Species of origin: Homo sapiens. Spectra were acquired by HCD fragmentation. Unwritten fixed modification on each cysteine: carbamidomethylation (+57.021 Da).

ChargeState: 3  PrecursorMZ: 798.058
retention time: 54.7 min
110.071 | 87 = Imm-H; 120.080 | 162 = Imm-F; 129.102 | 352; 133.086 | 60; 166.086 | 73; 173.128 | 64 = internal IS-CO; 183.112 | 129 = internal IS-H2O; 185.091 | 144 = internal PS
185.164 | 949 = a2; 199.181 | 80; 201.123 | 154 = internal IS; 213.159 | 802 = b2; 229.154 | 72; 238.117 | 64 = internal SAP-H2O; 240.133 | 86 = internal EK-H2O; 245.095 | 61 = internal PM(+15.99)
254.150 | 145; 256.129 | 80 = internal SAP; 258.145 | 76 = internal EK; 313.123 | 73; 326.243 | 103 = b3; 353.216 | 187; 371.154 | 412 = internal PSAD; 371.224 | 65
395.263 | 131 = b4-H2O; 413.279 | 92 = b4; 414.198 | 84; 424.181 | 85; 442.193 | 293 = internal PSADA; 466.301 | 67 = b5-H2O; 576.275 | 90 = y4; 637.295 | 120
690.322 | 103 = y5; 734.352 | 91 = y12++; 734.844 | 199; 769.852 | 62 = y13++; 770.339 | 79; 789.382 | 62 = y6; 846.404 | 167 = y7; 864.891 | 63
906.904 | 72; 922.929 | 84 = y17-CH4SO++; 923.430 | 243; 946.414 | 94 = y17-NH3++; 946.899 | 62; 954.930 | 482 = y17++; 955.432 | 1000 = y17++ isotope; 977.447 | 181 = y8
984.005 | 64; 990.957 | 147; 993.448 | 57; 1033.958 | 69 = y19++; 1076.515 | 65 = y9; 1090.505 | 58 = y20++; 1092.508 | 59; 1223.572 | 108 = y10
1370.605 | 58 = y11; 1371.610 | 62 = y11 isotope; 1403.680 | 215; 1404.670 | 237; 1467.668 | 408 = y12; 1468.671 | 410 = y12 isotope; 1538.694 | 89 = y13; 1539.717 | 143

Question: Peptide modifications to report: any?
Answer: Yes. Reportable: oxidation on M12.

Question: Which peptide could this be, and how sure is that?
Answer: VIISAPSADAPM(+15.99)FVMGVNHEKY
Reliability: 0.95
Other possibilities: VIISAPSADAPMFVM(+15.99)GVNHEKY [0.05]
The site of the modification is ambiguous.

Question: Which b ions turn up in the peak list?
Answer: b2, b3 and b4.

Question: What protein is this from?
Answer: Glyceraldehyde-3-phosphate dehydrogenase (GAPDH, P04406), residues 119 to 140.

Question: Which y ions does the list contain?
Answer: y4, y5, y6, y7, y8, y9, y10, y11, y12, y13, y17, y19 and y20.